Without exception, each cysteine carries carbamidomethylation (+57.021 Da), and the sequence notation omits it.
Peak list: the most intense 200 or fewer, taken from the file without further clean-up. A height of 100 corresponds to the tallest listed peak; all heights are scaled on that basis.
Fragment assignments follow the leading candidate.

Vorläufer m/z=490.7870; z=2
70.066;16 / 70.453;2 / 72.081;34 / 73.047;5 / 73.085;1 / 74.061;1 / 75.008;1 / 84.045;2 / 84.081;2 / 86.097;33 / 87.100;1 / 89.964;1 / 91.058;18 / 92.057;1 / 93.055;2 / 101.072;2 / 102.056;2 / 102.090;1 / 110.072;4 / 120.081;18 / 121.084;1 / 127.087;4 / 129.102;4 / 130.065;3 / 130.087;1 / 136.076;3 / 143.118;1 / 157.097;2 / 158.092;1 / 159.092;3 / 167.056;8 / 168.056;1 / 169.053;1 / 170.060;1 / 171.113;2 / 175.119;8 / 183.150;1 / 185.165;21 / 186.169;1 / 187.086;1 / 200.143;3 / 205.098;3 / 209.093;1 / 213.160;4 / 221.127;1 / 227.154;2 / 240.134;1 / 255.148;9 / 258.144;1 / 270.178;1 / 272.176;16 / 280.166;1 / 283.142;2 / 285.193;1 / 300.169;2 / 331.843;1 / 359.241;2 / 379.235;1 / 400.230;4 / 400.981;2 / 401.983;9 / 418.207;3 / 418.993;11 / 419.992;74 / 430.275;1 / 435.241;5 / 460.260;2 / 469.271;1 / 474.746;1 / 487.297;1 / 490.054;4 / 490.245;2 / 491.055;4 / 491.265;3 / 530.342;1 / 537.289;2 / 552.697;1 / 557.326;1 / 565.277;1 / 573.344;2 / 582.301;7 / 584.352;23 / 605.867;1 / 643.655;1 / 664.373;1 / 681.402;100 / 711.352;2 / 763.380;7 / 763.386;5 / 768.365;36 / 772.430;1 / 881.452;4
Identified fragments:
- 70.07: P immonium
- 84.05: Q-NH3 immonium
- 86.10: L/I immonium
- 87.10: L/I immonium 13C
- 101.07: Q immonium
- 158.09: y1-NH3
- 159.09: W immonium
- 175.12: y1
- 272.18: a2
- 300.17: b2
- 359.24: y3
- 487.30: y4
- 584.35: y5
- 664.37: y6-NH3
- 681.40: y6
Peptide call: WLPPQALR
ID confidence: high, 99%
Mods: none; Calculated mass: 979.5603 Da; Intensity explained: 36%; Bond coverage: 5 of 7; Protein: RNA polymerase-associated protein RapA (rapA, Q9HYT6); Neutral mass: 979.559 Da

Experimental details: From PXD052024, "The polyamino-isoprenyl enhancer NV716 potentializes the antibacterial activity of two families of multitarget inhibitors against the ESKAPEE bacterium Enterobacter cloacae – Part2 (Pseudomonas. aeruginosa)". Species: Pseudomonas aeruginosa BWHPSA046. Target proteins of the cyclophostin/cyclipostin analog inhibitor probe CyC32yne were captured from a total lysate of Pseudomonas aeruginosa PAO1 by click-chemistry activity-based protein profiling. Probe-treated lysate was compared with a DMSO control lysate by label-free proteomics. Recorded for this sample: strain: PAO1; material: total cell lysate; extract: streptavidin enrichment of desthiobiotin-clicked proteins. Digestion: trypsin. Data were collected on Q Exactive Plus. Note that fragments of known charge are reported as if singly charged.